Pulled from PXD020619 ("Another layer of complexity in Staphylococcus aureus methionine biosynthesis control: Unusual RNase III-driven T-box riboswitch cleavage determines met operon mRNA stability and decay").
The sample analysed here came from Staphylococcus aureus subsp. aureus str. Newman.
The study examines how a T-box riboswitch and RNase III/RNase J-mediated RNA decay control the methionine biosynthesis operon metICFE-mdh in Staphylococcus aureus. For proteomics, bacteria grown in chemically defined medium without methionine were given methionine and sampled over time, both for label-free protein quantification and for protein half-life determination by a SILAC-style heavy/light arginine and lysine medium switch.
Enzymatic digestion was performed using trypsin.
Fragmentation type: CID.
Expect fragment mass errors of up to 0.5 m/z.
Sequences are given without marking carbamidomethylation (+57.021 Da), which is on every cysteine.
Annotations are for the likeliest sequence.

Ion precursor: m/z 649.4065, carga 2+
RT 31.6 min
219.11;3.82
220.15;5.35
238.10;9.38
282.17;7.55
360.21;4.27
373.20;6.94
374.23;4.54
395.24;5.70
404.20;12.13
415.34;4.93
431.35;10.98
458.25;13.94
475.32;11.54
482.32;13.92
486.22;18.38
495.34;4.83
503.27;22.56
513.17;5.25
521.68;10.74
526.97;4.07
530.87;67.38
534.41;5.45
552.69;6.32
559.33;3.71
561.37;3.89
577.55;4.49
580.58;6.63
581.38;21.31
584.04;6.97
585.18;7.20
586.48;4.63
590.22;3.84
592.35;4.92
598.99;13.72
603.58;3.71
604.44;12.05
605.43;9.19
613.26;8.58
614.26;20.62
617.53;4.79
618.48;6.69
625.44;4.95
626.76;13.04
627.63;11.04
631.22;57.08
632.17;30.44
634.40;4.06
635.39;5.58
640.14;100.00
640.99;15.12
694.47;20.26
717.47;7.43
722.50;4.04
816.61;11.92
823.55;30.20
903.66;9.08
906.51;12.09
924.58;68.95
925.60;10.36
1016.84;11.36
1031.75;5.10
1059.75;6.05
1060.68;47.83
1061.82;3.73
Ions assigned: 282.17 = y2 | 395.24 = y3 | 482.32 = y4 | 581.38 = y5 | 694.47 = y6 | 823.55 = y7 | 924.58 = y8 | 1060.68 = y9 | 530.87 = y9^2 | 598.99 = y10^2 | 238.10 = b2 | 475.32 = b4 | 604.44 = b5 | 717.47 = b6 | 816.61 = b7 | 903.66 = b8 | 906.51 = y8-18 | 220.15 = b2-18 | 458.25 = b4-17 | 586.48 = b5-18 | 640.14 = p-18^2 | 925.60 = y8 13C | 1061.82 = y9 13C
Peptide: TK(+8.01)K(+8.01)TEIVSIPR(+10.01)
Probability: 99%
Runners-up: none
Molecular formula: C38[13C]18H102N8[15N]8O17; Calculated monoisotopic mass: 1296.7976 Da; Share of listed intensity explained: 57%; Bond coverage: 9 of 10; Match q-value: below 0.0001; Protein match: Cell envelope-related transcriptional attenuator (NWMN_2211, A0A0H3KIE3); Precursor neutral mass: 1296.798 Da; Order not fixed by the main ion series: P10-R11